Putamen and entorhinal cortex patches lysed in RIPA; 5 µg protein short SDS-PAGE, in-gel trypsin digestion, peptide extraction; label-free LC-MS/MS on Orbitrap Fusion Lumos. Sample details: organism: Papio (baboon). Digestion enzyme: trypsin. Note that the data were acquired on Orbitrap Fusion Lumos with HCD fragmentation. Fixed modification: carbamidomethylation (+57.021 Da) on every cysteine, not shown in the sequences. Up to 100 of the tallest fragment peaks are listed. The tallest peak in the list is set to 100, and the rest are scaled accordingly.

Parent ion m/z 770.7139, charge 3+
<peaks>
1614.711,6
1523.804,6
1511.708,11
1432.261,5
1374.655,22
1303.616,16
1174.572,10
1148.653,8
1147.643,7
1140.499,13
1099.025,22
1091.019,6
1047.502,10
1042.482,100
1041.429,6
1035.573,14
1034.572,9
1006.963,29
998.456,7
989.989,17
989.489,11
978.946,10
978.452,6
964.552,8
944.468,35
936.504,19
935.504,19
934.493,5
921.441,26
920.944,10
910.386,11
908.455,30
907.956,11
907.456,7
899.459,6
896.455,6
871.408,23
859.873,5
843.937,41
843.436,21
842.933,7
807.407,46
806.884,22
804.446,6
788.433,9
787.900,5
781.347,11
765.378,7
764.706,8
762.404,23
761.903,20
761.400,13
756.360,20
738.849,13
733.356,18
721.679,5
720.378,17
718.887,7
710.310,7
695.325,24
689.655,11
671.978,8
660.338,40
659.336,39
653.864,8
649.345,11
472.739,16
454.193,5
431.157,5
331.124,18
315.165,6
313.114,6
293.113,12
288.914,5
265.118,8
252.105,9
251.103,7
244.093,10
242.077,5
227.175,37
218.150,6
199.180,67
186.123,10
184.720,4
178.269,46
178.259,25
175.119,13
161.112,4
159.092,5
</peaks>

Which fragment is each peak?
y1 +R (175.119), y5 (649.345), y6 +A (720.378), y7 +S (807.407), y8 +H (944.468), y8(2+) (472.739), y10 +MV (1174.572), y11 +E (1303.616), y12 +A (1374.655), y13 +H (1511.708), y13(2+) (756.360), y14(2+) +T (806.884), y15(2+) +E (871.408), y16(2+) +V (920.944), y17(2+) +D (978.452), y18(2+) +G (1006.963), y19(2+) +A (1042.482), y19(3+) (695.325), y20(2+) +L (1099.025), b2 +IL (227.175), y18-17(2+) (998.456), a2 (199.180), p-18(3+) (764.706), AGD internal (244.093), y17(2+) 13C (978.946)

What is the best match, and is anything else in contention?
ILAGDVETHAEMVHSAFQAQR - confident, 99%